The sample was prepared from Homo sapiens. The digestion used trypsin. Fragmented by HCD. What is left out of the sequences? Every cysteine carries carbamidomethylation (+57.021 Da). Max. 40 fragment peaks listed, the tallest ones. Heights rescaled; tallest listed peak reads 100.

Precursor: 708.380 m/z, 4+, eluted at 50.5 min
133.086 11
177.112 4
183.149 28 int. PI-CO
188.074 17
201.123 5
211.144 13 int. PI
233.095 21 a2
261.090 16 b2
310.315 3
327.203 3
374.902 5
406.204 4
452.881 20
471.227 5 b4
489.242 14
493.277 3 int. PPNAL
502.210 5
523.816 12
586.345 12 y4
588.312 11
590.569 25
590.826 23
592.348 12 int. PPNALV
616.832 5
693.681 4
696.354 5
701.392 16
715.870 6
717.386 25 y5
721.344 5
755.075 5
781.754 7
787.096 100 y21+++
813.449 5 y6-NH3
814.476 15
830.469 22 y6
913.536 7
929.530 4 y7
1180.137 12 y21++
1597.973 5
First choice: MEPIPPNALVKPNANDAQVLMWRPK at M+1, probability 90%
Elemental formula: C127H205N35O34S2 | Calculated monoisotopic mass: 2828.4830 Da | Bond coverage: 6 of 24 | Protein: Protein FAM78B (FAM78B, Q5VT40) | Location: 226-250 | Protein's organism: Homo sapiens